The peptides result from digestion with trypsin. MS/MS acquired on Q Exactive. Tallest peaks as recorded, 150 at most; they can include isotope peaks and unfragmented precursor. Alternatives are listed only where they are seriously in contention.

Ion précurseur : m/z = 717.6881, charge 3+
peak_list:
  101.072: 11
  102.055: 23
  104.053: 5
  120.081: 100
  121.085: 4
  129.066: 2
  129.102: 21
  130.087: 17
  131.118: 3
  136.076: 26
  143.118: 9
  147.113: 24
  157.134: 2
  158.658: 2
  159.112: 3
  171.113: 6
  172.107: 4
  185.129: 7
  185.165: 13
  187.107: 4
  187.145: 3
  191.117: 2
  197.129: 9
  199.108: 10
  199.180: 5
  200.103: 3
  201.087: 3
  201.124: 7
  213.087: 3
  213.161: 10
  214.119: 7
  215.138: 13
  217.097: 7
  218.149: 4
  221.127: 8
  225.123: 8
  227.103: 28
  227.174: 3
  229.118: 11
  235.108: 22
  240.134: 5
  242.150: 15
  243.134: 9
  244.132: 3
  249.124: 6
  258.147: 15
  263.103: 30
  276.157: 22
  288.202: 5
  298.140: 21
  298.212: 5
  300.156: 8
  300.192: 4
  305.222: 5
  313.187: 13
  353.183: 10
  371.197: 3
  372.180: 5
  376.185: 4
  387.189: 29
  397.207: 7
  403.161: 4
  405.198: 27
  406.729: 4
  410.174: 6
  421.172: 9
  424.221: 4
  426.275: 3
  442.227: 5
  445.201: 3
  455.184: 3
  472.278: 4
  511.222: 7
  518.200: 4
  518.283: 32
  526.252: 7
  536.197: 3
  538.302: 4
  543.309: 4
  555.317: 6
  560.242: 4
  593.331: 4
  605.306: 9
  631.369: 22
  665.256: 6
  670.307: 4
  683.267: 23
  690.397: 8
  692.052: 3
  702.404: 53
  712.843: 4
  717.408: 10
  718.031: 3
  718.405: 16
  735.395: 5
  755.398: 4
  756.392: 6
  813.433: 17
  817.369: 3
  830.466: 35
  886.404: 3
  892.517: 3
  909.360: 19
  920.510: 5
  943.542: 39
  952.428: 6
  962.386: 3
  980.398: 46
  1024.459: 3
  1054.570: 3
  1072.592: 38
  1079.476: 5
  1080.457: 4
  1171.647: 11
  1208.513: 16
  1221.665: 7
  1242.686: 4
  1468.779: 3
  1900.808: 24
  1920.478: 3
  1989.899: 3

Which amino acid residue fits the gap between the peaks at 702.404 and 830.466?
For a gap of 128.062, the match is glutamine (Q), with residue mass 128.059.

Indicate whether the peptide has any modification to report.
No, none.

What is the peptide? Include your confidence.
FDFTGDPEAVELQALIEEK
Estimated probability: 0.99

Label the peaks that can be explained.
y1 = 147.11, y2 = 276.16, y3 = 405.20, y4 = 518.28, y5 = 631.37, y6 = 702.40, y7 = 830.47, y8 = 943.54, y8 2+ = 472.28, y9 = 1072.59, y10 = 1171.65, y11 = 1242.69, y13 = 1468.78, b2 = 263.10, b3 = 410.17, b4 = 511.22, b6 = 683.27, b8 = 909.36, b9 = 980.40, b10 = 1079.48, b11 = 1208.51, y1-H2O = 129.10, y1-NH3 = 130.09, y2-H2O = 258.15, y3-H2O = 387.19, y7-NH3 = 813.43, y7-H2O 2+ = 406.73, y9-H2O = 1054.57, b6-H2O = 665.26, b9-H2O = 962.39, a2 = 235.11, int. AV-CO = 143.12, int. AL-CO = 157.13, int. AV = 171.11, int. QA-CO = 172.11, int. AL = 185.13, int. PE-CO = 199.11, int. LI-CO = 199.18, int. QA = 200.10, int. EA = 201.09, int. VE-CO = 201.12, int. DP = 213.09, int. EL-CO = 215.14, int. FT-CO = 221.13, int. EL-H2O = 225.12, int. PE = 227.10, int. LI = 227.17, int. VE = 229.12, int. LQ = 242.15, int. EL = 243.13, int. FT = 249.12, int. PEA = 298.14, int. ALI = 298.21, int. EAV = 300.16, int. LQA = 313.19, int. IEE = 372.18, int. PEAV = 397.21, int. DFTG = 421.17, int. LQAL = 426.28, int. ELQA = 442.23, int. PEAVE = 526.25, Q immonium = 101.07, E immonium = 102.06, F immonium = 120.08, F immonium iso1 = 121.09

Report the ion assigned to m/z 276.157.
m/z 276.157: y2, the last 2 residues (EK), charge 1+.

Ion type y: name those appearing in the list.
y1, y2, y3, y4, y5, y6, y7, y8, y9, y10, y11 and y13.

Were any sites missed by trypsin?
Zero missed sites.